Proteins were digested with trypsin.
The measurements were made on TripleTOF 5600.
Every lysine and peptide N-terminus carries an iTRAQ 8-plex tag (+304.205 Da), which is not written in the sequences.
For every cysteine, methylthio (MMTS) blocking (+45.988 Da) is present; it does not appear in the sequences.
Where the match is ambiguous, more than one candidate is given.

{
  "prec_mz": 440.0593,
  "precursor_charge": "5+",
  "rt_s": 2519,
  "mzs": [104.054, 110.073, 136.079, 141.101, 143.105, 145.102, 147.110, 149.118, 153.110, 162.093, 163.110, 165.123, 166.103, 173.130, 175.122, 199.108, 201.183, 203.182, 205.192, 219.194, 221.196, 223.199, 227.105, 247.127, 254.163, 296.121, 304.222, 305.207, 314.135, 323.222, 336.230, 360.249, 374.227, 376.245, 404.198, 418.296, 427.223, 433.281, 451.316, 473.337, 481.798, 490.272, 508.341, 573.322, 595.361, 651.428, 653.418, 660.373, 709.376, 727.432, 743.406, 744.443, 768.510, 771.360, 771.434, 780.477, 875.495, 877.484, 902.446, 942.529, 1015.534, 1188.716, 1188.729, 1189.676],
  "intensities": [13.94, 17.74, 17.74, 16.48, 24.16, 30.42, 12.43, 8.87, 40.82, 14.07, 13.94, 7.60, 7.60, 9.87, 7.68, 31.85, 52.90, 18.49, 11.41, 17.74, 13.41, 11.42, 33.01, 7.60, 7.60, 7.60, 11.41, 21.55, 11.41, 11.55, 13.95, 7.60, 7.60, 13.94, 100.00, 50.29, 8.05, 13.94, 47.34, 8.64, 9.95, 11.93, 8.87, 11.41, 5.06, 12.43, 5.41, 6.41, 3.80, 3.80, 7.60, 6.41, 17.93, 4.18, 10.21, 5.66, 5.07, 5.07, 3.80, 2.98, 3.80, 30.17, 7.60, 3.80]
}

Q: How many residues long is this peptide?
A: 14 residues long.

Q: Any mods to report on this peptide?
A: No.

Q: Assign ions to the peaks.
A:
y1	451.316
y3	651.428
y4	780.477
b1	418.296
b3++	336.230
b4	768.510
b5++	433.281
b8	1188.716
b9++	660.373
b4-NH3++	376.245
int PES-H2O	296.121
int PES	314.135
imm. M	104.054

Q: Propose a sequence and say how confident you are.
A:
* LPRPPPPEMPESLK - very high